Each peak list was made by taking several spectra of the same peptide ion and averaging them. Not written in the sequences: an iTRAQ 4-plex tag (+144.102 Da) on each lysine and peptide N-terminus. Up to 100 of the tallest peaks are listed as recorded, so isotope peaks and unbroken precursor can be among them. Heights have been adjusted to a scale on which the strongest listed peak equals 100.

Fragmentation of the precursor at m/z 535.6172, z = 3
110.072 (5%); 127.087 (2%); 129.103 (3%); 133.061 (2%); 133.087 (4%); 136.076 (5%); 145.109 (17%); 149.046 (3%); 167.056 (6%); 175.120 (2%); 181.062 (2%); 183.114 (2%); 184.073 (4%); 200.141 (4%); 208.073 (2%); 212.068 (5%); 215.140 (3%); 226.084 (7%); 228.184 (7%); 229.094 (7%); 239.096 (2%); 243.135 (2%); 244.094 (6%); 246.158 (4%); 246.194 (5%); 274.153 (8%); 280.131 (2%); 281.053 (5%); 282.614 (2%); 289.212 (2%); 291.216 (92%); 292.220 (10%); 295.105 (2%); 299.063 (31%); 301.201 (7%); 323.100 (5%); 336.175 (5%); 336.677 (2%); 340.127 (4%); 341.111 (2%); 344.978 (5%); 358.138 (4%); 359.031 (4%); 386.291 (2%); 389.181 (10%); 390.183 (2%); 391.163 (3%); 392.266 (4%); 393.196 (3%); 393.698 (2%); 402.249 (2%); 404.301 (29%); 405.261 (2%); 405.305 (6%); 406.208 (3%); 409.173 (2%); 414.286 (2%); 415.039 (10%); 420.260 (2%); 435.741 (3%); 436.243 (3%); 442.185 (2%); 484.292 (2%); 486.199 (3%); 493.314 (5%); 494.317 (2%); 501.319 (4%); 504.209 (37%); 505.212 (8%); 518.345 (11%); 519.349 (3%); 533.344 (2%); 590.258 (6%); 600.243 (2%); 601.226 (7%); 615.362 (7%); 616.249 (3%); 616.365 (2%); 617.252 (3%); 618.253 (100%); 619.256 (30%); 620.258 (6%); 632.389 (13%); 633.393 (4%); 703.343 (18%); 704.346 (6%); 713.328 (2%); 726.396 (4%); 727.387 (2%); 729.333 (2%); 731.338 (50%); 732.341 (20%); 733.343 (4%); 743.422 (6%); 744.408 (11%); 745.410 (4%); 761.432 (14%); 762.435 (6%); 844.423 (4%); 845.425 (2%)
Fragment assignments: b4 = 618.253; y1 = 291.216; b5 = 731.338; b3 = 504.209; b4 M+1 = 619.256; y2 = 404.301; b5 M+1 = 732.341; a5 = 703.343; whole tag = 145.109; y5 = 761.432; y4 = 632.389; y5-17 = 744.408; y3 = 518.345; y1 M+1 = 292.220; b2 = 389.181; b3 M+1 = 505.212; b1 = 274.153; EN-18 internal = 226.084; b4-17 = 601.226; y4-17 = 615.362; NN internal = 229.094; a5 M+1 = 704.346; a4 = 590.258; y5 M+1 = 762.435; b4 M+2 = 620.258; y2 M+1 = 405.305; y5-18 = 743.422; EN internal = 244.094; y3-17 = 501.319; b6 = 844.423; ENN-18 internal = 340.127; y4 M+1 = 633.393; y5-17 M+1 = 745.410; b5 M+2 = 733.343; ENN internal = 358.138; a1 = 246.158; b3-18 = 486.199; y3 M+1 = 519.349; IE-28 internal = 215.140; IE internal = 243.135; y4-17 M+1 = 616.365; b4-18 = 600.243; b5-18 = 713.328; y2-18 = 386.291; b6 M+1 = 845.425; b2 M+1 = 390.183
Proposed peptide: EDDNLIENNIK
Estimated probability: 99%
Other candidates: none found
Modifications: only the fixed ones; Molecular formula: C62[13C]6H113N17[15N]2O25

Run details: The sample was taken from Plasmodium falciparum. Fragmentation mode: HCD.